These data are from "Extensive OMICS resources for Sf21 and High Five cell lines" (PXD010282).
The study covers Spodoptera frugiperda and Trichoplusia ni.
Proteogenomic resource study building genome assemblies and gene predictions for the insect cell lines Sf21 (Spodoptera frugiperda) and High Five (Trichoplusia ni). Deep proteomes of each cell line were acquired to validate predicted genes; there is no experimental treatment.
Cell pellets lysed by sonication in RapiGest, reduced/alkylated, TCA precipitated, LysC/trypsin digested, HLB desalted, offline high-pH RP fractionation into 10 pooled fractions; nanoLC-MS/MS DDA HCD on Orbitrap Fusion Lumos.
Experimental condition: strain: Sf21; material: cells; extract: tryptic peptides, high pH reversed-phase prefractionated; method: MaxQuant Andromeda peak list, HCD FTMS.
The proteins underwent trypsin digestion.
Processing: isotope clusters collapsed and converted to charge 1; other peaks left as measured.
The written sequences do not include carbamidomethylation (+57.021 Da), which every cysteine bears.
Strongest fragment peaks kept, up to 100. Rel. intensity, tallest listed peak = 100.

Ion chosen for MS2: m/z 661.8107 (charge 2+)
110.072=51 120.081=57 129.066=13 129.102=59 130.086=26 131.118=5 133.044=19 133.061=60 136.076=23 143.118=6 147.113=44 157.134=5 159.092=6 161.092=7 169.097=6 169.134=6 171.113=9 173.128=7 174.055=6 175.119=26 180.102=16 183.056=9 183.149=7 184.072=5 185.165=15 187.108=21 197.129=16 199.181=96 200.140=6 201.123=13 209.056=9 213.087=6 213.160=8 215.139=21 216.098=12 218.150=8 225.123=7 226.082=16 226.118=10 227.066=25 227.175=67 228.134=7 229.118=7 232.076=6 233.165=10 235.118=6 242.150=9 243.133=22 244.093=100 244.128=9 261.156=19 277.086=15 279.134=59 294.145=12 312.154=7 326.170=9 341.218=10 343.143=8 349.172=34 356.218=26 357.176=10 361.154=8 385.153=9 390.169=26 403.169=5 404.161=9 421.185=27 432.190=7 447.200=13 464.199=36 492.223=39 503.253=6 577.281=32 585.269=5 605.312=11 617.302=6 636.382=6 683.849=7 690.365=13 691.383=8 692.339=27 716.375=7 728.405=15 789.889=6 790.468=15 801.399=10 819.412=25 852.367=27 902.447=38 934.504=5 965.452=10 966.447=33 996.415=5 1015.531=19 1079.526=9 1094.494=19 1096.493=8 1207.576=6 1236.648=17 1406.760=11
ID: DQIM[Oxidation]EIIDSDK
Posterior probability: 0.99
Mods: oxidation on M4
Chemical formula: C54H91N13O23S
Intensity explained: 34%
Bonds covered: 9 of 10
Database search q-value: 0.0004
Order taken from the database: S9-D10
Identified fragments: y1-18 = 129.102, y1-17 = 130.086, y1 = 147.113, a2 = 216.098, b2-18 = 226.082, b2-17 = 227.066, b2 = 244.093, y2-18 = 244.128, y3 = 349.172, EII internal = 356.218, b3 = 357.176, IM[Oxidation]E internal = 390.169, y4 = 464.199, IM[Oxidation]EI internal = 503.253, y5 = 577.281, y6 = 690.365, y7-18 = 801.399, y7 = 819.412, y8-64 = 902.447, y8 = 966.447, y9-64 = 1015.531, y9 = 1079.526, y10 = 1207.576